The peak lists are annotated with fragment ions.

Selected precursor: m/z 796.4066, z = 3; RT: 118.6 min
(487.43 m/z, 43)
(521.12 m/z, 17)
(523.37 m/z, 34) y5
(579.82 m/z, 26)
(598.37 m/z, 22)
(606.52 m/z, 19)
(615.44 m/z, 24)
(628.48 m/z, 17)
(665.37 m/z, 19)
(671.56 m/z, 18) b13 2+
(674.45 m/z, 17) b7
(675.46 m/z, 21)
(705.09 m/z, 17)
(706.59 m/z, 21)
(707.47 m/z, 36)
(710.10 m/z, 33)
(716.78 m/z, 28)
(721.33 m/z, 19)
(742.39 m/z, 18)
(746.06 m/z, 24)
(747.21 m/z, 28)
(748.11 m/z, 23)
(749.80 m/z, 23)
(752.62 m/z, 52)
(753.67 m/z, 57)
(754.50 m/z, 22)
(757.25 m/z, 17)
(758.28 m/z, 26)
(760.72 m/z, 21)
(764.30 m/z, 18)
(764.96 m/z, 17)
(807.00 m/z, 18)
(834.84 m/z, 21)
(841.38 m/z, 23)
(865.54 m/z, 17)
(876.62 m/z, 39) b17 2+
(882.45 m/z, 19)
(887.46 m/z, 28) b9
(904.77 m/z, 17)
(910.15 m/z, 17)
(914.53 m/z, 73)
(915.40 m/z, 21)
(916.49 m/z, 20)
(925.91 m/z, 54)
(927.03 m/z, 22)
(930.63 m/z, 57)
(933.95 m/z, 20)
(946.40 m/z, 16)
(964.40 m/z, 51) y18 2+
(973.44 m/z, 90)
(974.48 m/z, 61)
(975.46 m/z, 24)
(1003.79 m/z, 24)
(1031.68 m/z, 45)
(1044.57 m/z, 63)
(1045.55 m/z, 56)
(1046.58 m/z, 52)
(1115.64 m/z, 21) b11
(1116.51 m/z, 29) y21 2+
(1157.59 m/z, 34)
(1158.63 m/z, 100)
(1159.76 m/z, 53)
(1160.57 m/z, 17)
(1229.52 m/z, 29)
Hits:
* GVMTAVDNVNNIIAPEIIGLCCK	0.80
Observed mass: 2386.198 Da

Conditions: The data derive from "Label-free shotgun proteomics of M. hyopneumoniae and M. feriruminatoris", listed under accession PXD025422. Species in the dataset: Mesomycoplasma hyopneumoniae 232 and Mycoplasma feriruminatoris. The sample: strain: 232; material: cells; medium: Hayflick medium without glucose with 0.5% sodium pyruvate; time: 48 h growth. The peptides come from proteins digested with trypsin. Instrument = LTQ Orbitrap Velos; fragmentation = CID. Low-resolution MS/MS; allow 0.5 m/z on fragment masses.